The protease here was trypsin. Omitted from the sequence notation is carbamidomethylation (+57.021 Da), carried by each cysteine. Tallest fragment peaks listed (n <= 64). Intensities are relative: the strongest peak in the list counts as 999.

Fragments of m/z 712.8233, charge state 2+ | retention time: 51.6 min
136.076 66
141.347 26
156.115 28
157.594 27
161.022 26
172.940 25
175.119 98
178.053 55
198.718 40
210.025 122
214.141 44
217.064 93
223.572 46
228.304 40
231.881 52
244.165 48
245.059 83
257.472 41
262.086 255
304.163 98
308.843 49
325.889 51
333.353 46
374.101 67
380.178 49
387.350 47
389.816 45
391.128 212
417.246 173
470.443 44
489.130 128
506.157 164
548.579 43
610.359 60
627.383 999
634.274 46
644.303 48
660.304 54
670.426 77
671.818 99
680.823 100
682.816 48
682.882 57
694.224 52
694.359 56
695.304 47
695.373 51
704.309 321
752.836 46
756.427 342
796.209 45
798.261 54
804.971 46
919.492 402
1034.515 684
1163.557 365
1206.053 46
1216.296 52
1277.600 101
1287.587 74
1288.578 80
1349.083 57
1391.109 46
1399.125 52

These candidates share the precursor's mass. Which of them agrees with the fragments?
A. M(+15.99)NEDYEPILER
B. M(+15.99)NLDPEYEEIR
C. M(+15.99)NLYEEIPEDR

Option A, M(+15.99)NEDYEPILER. b and y ions matched in the spectrum: 13 for A, 5 for B and 4 for C.

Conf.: 0.99
Fragment annotation: immonium Y at 136.076; y1 at 175.119; b2-NH3 at 245.059; b2 at 262.086; y2 at 304.163; b3-NH3 at 374.101; b3 at 391.128; y3 at 417.246; b4-NH3 at 489.130; b4 at 506.157; y5-NH3 at 610.359; y5 at 627.383; precursor-CH4SO²⁺ at 680.823; precursor-NH3²⁺ at 704.309; y6 at 756.427; b6 at 798.261; y7 at 919.492; y8 at 1034.515; y9 at 1163.557; y10 at 1277.600